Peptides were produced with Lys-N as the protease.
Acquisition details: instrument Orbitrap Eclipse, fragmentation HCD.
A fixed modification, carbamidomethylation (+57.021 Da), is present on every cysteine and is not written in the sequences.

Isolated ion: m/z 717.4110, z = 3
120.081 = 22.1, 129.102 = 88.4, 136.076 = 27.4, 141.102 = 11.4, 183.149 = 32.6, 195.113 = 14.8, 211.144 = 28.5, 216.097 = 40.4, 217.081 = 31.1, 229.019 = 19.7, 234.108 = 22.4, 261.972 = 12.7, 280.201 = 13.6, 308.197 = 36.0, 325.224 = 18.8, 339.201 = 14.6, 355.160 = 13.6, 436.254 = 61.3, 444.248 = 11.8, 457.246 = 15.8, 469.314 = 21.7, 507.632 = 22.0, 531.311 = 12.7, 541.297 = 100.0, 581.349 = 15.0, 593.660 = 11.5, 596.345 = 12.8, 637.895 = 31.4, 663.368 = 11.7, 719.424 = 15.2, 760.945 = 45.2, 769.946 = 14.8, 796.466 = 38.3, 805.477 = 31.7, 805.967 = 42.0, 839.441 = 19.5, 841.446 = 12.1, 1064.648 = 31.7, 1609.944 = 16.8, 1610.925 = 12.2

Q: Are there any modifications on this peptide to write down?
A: No, nothing to report.

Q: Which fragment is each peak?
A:
m/z 120.081: b2-H2O++
m/z 136.076: Y immonium
m/z 183.149: internal LP-CO
m/z 195.113: internal PP
m/z 211.144: internal LP
m/z 216.097: y2-H2O
m/z 217.081: y2-NH3
m/z 234.108: y2
m/z 308.197: internal PPL
m/z 325.224: internal VKP
m/z 339.201: internal QLP
m/z 355.160: internal PEQ
m/z 436.254: internal PPLQ
m/z 444.248: y4
m/z 469.314: b4
m/z 541.297: y5
m/z 581.349: b10++
m/z 637.895: b11++
m/z 719.424: b12++
m/z 760.945: b13-H2O++
m/z 769.946: b13++
m/z 796.466: b14-H2O++
m/z 805.477: b14++
m/z 841.446: y15++
m/z 1064.648: b9
m/z 1609.944: b14

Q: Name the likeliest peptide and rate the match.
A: KQLVKPEQLPIYTAPPLQS
ID confidence: high
Lower-ranked matches: n/a